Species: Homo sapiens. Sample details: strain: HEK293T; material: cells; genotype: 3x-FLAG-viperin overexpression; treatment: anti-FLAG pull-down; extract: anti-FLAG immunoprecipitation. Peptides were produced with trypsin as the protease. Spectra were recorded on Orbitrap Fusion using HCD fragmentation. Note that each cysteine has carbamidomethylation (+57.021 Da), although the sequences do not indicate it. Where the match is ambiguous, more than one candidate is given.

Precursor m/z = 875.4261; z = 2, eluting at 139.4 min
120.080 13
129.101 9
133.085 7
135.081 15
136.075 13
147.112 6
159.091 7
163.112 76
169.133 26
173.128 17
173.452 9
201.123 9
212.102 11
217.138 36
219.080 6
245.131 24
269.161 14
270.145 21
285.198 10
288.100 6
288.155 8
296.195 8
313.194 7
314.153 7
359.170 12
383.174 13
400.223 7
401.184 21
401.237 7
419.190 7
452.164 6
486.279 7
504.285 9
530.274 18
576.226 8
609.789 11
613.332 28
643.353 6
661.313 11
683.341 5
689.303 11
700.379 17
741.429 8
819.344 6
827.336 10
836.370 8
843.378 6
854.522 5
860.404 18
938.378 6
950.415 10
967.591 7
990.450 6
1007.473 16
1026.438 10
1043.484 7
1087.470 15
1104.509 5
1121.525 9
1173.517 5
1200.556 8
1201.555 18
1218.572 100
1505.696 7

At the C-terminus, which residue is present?
Residue: leucine or isoleucine (L/I).

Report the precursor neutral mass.
1748.838 Da, where the mass equals 2 times (m/z − 1.00728).

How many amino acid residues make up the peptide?
Length: 15 residues.

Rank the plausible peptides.
1) LMSSLPNFCGIFNHL	near certain, 99%

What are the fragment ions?
120.080 F immonium | 173.128 internal SL-CO | 201.123 internal SL | 212.102 internal PN | 217.138 a2 | 219.080 internal MS | 245.131 b2 | 269.161 y2 | 270.145 internal SSL-H2O | 288.155 internal SSL | 314.153 b3-H2O | 359.170 internal PNF | 401.184 b4-H2O | 419.190 b4 | 530.274 y4 | 576.226 internal PNFCG | 609.789 y10++ | 643.353 y5 | 683.341 y6-NH3 | 689.303 internal PNFCGI | 700.379 y6 | 843.378 y7-NH3 | 860.404 y7 | 990.450 y8-NH3 | 1007.473 y8 | 1121.525 y9 | 1201.555 y10-NH3 | 1218.572 y10 | 1505.696 y13

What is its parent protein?
KH domain-containing RNA-binding protein QKI (QKI, Q96PU8), residues 27 to 41.

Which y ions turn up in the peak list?
y2, y4, y5, y6, y7, y8, y9, y10 and y13.

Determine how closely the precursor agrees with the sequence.
The theoretical value, m/z 875.4262, yields a relative error of -0.1 ppm.